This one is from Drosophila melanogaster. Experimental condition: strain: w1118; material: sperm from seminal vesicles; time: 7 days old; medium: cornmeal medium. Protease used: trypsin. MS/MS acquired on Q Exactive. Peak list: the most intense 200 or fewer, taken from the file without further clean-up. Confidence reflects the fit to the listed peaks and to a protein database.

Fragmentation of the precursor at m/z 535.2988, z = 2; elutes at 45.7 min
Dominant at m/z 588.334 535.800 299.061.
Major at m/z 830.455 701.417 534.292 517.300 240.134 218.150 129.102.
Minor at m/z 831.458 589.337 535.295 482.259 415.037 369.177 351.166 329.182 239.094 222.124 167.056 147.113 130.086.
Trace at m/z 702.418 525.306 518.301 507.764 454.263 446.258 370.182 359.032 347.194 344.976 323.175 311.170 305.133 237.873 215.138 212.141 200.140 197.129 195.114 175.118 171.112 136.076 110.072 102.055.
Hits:
* (-17.03)-QKELAAVEAK, 0.99
Modifications: cyclisation to pyroglutamate on the N-terminus
Formula: C47H80N12O16
Calculated mass: 1068.5815 Da
Precursor error: +1.4 ppm
Intensity explained: 63%
Protein's organism: Drosophila melanogaster
Matched peaks: 588.334 (y(6)), 129.102 (y(1)-18), 218.150 (y(2)), 240.134 (b(2)), 517.300 (y(5)), 701.417 (y(7)), 830.455 (y(8)), 147.113 (y(1)), 351.166 (b(3)-18), 589.337 (y(6)+i), 369.177 (b(3)), 535.295 (parent(2+)), 130.086 (y(1)-17), 222.124 (b(2)-18), 831.458 (y(8)+i), 482.259 (b(4)), 329.182 (y(3)-18), 702.418 (y(7)+i), 446.258 (y(4)), 347.194 (y(3)), 518.301 (y(5)+i), 102.055 (imm E), 171.112 (int. AV), 454.263 (a(4)), 200.140 (y(2)-18), 212.141 (a(2)), 370.182 (b(3)+i)